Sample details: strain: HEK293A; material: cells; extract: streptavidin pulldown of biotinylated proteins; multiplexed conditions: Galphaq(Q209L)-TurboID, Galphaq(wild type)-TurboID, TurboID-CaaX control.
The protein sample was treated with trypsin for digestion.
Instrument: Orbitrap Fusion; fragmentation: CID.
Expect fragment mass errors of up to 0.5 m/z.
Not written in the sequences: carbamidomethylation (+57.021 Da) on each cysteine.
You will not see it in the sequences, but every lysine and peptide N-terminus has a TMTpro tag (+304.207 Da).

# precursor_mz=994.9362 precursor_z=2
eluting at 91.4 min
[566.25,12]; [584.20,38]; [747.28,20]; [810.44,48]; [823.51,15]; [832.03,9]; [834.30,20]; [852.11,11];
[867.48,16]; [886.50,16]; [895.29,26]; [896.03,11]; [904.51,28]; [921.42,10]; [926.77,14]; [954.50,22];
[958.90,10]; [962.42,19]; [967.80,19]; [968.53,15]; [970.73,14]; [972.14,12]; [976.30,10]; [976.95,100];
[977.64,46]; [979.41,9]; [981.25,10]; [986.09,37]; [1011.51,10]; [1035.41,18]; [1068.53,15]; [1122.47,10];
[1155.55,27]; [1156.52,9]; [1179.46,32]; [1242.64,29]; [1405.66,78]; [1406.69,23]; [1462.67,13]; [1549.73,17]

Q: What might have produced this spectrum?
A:
1. GGGGGGYGSGGSSYGSGGGSY | 99%

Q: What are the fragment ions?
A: 566.25 y7-H2O, 584.20 y7, 747.28 y8, 810.44 b7, 834.30 y9, 867.48 b8, 921.42 y10, 954.50 b9, 986.09 prec-H2O++, 1011.51 b10, 1035.41 y12, 1068.53 b11, 1122.47 y13, 1155.55 b12, 1156.52 b12 isotope, 1179.46 y14, 1242.64 b13, 1405.66 b14, 1406.69 b14 isotope, 1462.67 b15, 1549.73 b16

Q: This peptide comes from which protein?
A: Keratin, type II cytoskeletal 1 (KRT1, P04264), residues 519 to 539.